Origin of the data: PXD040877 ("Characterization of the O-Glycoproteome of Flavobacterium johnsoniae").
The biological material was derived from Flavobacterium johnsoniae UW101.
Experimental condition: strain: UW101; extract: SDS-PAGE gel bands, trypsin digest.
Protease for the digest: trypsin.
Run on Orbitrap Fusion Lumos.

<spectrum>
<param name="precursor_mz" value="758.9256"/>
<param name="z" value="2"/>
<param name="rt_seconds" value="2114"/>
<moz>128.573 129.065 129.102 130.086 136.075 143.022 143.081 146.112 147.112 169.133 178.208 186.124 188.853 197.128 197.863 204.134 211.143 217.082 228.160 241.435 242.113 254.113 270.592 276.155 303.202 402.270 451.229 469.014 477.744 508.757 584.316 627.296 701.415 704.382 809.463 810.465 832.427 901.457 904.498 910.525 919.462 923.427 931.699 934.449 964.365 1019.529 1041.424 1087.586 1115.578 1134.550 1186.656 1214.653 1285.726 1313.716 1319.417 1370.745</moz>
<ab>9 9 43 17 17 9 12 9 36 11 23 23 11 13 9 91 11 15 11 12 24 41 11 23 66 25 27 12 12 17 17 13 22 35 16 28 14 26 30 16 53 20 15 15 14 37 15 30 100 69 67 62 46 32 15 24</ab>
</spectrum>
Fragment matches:
b10: 1115.578
y2: 204.134
a11: 1186.656
y3: 303.202
b11: 1214.653
b8: 919.462
a12: 1285.726
y1-H2O: 129.102
y1: 147.112
b12: 1313.716
a10: 1087.586
b8-H2O^2+: 451.229
b8-H2O: 901.457
y4: 402.270
b13: 1370.745
y2-H2O: 186.124
y13^2+: 701.415
b5: 584.316
y1-NH3: 130.086
b9^2+: 508.757
b7: 832.427
int(PV): 197.128
int(PV-CO): 169.133
Proposed peptide: DRQIAFTSPVVVGK
Certainty: 98%
Other possibilities: none
PTMs: none
Molecular formula: C68H113N19O20
Monoisotopic mass: 1515.8409 Da
Mass error: -2.8 ppm
Explained intensity: 58%
Protein: Hypothetical lipoprotein (Fjoh_4967, A5FA05)
Measured neutral mass: 1515.837 Da